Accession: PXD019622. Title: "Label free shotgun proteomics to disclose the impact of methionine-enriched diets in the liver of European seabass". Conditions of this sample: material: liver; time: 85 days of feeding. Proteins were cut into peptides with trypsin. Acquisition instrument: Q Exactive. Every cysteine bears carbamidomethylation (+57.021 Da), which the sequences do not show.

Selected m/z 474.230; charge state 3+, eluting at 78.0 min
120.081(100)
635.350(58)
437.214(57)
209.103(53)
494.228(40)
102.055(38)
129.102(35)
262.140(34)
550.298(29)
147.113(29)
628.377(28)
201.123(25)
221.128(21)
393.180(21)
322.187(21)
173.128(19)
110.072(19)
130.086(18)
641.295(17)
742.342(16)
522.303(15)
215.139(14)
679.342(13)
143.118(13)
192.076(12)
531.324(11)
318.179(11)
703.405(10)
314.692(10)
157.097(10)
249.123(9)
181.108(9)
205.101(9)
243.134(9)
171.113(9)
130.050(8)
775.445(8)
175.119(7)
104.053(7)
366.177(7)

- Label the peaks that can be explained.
  m/z 147.113: y1
m/z 262.140: y2
m/z 393.180: y3
m/z 494.228: y4
m/z 641.295: y5
m/z 742.342: y6
m/z 209.103: b2
m/z 322.187: b3
m/z 437.214: b4
m/z 550.298: b5
m/z 679.342: b6
m/z 129.102: y1-H2O
m/z 130.086: y1-NH3
m/z 181.108: a2
m/z 522.303: a5
m/z 215.139: int(IE-CO)
m/z 221.128: int(TF-CO)
m/z 243.134: int(IE)
m/z 249.123: int(TF)
m/z 366.177: int(HLD)
m/z 102.055: immonium E
m/z 104.053: immonium M
m/z 110.072: immonium H
m/z 120.081: immonium F

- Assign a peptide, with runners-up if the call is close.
  AHLDIETFTMDK 99%

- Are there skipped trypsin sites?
  No site was missed.